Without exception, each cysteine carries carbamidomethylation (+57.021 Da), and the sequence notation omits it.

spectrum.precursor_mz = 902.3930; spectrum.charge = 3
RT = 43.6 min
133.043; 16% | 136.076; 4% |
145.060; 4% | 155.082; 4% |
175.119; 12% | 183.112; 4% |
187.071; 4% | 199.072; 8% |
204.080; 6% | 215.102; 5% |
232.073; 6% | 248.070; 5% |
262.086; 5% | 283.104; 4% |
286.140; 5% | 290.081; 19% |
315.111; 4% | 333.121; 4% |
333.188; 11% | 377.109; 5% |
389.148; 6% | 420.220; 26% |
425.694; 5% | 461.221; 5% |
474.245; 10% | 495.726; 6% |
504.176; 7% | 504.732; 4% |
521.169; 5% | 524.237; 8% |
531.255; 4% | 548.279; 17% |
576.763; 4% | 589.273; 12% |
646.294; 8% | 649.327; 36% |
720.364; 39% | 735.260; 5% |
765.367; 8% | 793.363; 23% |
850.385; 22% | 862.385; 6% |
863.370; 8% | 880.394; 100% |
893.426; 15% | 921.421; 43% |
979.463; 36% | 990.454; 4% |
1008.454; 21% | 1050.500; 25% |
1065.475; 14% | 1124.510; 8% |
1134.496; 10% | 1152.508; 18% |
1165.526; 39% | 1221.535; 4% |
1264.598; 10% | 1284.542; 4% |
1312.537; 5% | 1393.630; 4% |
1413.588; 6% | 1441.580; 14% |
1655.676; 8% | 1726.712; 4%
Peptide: [+26.0157]-AGYRDGFGASGSCEVDAVCATQSGTR - very likely
Share of listed intensity explained: 95%
Bond coverage: 22 of 25
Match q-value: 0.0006
Measured neutral mass: 2704.157 Da
Order not shown by the fragments: A1-G2, Y3-R4, G24-T25
Annotated peaks: 133.043 immonium C(cam); 136.076 immonium Y; 145.060 internal SG; 155.082 b2; 175.119 y1; 187.071 internal DA; 204.080 internal CA-CO; 215.102 internal VD; 232.073 internal CA; 248.070 internal SC; 262.086 internal CE-CO; 286.140 internal VDA; 290.081 internal CE; 315.111 internal CAT-H2O; 333.121 internal CAT; 333.188 y3; 377.109 internal SCE; 389.148 internal CEV; 420.220 y4; 425.694 b8 2+; 474.245 b4; 495.726 b10-H2O 2+; 504.176 internal CEVD; 504.732 b10 2+; 524.237 b11-H2O 2+; 531.255 y5-NH3; 548.279 y5; 576.763 b12 2+; 589.273 b5; 646.294 b6; 649.327 y6; 720.364 y7; 765.367 a7; 793.363 b7; 850.385 b8; 862.385 y8-H2O; 863.370 y8-NH3; 880.394 y8; 893.426 a9; 921.421 b9; 979.463 y9; 1008.454 b10; 1050.500 y10; 1065.475 b11; 1124.510 a12; 1134.496 b12-H2O; 1152.508 b12; 1165.526 y11; 1264.598 y12; 1284.542 a13; 1312.537 b13; 1393.630 y13; 1413.588 a14; 1441.580 b14; 1655.676 b16; 1726.712 b17

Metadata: The digesting enzyme was trypsin. Which instrument? Q Exactive HF.